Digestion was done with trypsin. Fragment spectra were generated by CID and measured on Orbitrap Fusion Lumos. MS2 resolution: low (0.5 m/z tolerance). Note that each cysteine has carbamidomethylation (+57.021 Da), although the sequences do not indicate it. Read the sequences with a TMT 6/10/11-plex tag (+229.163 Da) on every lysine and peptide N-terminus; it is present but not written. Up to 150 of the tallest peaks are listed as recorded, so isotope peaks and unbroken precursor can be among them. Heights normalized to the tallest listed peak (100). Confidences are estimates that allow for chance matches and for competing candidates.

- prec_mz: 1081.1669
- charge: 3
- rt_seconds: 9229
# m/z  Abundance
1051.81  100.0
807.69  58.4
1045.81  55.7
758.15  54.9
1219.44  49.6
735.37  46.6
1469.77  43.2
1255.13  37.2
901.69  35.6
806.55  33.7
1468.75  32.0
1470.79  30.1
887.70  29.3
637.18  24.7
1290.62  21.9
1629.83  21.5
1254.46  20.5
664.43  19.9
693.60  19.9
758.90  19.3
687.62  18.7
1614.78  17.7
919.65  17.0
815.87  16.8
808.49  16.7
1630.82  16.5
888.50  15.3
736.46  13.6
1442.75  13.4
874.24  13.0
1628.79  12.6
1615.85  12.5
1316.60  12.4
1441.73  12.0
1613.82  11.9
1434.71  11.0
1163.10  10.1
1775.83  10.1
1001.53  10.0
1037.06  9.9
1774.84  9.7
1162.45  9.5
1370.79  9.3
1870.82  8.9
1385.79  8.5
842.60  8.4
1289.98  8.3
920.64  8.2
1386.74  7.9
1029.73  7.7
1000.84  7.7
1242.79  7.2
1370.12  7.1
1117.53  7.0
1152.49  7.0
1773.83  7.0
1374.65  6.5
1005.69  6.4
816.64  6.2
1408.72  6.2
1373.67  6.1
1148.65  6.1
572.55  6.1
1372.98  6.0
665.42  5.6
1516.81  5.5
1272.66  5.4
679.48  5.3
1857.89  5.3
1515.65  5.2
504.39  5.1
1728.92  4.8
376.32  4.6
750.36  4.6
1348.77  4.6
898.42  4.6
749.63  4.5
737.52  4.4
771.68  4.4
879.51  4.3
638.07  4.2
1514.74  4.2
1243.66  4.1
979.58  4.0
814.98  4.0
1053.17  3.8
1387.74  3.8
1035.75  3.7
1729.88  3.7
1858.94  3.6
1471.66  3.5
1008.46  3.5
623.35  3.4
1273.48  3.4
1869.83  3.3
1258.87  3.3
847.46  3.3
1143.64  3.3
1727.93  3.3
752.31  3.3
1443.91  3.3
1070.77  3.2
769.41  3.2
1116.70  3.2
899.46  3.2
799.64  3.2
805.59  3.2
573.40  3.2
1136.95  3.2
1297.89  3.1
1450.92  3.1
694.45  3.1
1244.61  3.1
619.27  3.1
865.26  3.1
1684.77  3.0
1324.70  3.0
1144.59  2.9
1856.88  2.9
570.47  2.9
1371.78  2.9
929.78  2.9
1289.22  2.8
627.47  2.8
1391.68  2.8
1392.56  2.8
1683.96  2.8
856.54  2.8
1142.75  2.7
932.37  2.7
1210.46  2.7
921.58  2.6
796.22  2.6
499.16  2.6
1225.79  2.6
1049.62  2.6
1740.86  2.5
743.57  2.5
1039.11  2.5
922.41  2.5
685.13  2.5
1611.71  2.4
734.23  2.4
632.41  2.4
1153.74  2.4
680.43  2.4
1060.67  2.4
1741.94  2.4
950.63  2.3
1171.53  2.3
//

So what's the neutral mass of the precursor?
In daltons, 3240.479, from (m/z − 1.00728) × 3.

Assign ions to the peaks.
y1 +K: 376.32
y2 +Q: 504.39
y3 +C: 664.43
y4 +A: 735.37
y5 +A: 806.55
y6 +L: 919.65
y8 +CY: 1242.79
y10 +PE: 1468.75
y11 +C: 1628.79
y11++: 814.98
y12 +V: 1727.93
y13 +E: 1856.88
b3 +ICE: 632.41
b4 +H: 769.41
b5 +E: 898.42
b7 +MN: 1143.64
b8 +E: 1272.66
b8++: 637.18
b9 +I: 1385.79
b9++: 693.60
b10 +E: 1514.74
b10++: 758.15
b11 +V: 1613.82
b11++: 807.69
b12 +C: 1773.83
b12++: 887.70
b13 +P: 1870.82
b16++ +ECY: 1162.45
b19++ +LAA: 1289.98
y6-H2O: 901.69
a6: 1001.53
b18++ or b8-H2O: 1254.46
y3 isotope: 665.42
y4 isotope: 736.46
b5 isotope: 899.46
y6 isotope: 920.64
b7 isotope: 1144.59
y8 isotope: 1243.66
b8 isotope: 1273.48
b9 isotope: 1386.74

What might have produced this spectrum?
ICEHEMNEIEVCPECYLAACQK
Reliability: 0.99

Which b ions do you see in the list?
b3, b4, b5, b7, b8, b9, b10, b11, b12, b13, b16 and b19.

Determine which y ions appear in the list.
y1, y2, y3, y4, y5, y6, y8, y10, y11, y12 and y13.

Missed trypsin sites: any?
It has none.

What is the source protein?
MYND-type zinc finger-containing chromatin reader ZMYND8 (ZMYND8, Q9ULU4), residues 244 to 265.